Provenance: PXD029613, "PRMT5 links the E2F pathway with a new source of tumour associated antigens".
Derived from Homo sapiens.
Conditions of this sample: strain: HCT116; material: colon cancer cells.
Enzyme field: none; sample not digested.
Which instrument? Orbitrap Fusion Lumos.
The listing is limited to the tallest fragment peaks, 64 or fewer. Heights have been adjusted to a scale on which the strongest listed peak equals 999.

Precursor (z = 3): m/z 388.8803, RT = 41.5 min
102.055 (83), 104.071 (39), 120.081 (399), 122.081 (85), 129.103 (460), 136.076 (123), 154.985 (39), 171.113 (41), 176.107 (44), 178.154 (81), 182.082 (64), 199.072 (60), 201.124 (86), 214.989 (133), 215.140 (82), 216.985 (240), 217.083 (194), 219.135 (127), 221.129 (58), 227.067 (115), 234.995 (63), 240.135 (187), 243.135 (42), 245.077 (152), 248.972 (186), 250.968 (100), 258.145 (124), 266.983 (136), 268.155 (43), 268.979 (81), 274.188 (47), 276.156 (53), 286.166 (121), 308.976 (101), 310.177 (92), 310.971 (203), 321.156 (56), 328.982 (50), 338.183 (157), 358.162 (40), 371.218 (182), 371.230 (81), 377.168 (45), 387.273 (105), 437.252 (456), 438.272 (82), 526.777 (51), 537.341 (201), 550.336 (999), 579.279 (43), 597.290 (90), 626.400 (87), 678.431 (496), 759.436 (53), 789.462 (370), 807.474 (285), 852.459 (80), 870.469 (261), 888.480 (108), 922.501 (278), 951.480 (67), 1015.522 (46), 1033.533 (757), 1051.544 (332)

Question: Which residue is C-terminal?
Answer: Tyrosine, symbol Y.

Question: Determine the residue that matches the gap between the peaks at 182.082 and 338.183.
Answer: The residue matching the gap of 156.101 is arginine (R), residue mass 156.101.

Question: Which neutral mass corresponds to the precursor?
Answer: 1163.619 Da [(m/z − 1.00728) × 3].

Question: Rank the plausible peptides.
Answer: IEDEKLVRY
Confidence: 99%
Alternatives: -

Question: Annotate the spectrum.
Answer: 182.082 -> y1; 338.183 -> y2; 437.252 -> y3; 550.336 -> y4; 678.431 -> y5; 807.474 -> y6; 922.501 -> y7; 1051.544 -> y8; 243.135 -> b2; 358.162 -> b3; 321.156 -> y2-NH3; 789.462 -> y6-H2O; 1033.533 -> y8-H2O; 597.290 -> b5-H2O; 215.140 -> a2; 217.083 -> internal ED-CO; 227.067 -> internal ED-H2O; 240.135 -> internal EK-H2O; 245.077 -> internal ED; 258.145 -> internal EK; 371.230 -> internal EKL; 102.055 -> Imm-E; 136.076 -> Imm-Y